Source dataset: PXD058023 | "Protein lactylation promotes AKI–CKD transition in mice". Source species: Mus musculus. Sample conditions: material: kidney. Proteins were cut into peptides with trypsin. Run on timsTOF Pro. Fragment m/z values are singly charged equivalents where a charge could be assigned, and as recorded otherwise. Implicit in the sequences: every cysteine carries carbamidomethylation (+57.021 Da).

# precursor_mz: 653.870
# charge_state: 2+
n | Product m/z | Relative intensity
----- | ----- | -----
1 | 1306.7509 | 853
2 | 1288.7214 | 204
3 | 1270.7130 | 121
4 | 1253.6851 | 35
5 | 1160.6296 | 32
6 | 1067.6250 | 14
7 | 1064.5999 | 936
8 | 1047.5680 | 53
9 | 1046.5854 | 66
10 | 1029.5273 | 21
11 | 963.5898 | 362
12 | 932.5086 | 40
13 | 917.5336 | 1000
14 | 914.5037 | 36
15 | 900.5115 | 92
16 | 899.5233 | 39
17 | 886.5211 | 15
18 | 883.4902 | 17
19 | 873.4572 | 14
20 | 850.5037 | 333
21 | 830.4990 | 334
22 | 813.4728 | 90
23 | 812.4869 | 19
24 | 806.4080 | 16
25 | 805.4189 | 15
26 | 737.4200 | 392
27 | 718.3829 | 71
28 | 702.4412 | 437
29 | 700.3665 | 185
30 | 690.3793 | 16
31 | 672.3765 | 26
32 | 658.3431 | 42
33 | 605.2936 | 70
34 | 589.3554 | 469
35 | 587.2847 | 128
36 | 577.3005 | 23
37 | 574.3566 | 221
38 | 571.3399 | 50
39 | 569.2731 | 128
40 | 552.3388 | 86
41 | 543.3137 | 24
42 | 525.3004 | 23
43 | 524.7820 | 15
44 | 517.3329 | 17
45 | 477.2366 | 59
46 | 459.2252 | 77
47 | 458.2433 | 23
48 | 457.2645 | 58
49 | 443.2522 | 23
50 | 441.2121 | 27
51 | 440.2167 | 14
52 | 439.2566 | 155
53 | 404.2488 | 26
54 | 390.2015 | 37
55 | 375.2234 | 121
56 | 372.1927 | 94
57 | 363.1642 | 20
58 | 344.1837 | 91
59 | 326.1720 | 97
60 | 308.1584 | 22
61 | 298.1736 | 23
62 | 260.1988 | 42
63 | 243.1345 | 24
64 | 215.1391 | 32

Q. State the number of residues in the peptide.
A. Peptide length = 10 residues.

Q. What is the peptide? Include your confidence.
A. ELFSQIK[hydroxyisobutyryl]DLK - probable

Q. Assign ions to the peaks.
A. 215.14 -> a2, 243.13 -> b2, 260.20 -> y2, 363.16 -> int. FSQ, 372.19 -> b3-H2O, 375.22 -> y3, 390.20 -> b3, 443.25 -> int. IK[hydroxyisobutyryl]D, 458.24 -> b7-NH3^2, 459.23 -> b4-H2O, 477.24 -> b4, 543.31 -> int. SQIK[hydroxyisobutyryl], 571.34 -> y4-H2O, 577.30 -> a5, 587.28 -> b5-H2O, 589.36 -> y4, 605.29 -> b5, 690.38 -> a6, 700.37 -> b6-H2O, 702.44 -> y5, 718.38 -> b6, 812.49 -> y6-H2O, 813.47 -> y6-NH3, 830.50 -> y6, 899.52 -> y7-H2O, 900.51 -> y7-NH3, 914.50 -> b7-H2O, 917.53 -> y7, 932.51 -> b7, 1029.53 -> b8-H2O, 1046.59 -> y8-H2O, 1047.57 -> y8-NH3, 1064.60 -> y8, 1160.63 -> b9

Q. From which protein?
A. Thiol S-methyltransferase TMT1B (Tmt1b, Q9DD20), residues 57 to 66.

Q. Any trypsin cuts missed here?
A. None.

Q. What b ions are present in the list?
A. b2, b3, b4, b5, b6, b7 and b9.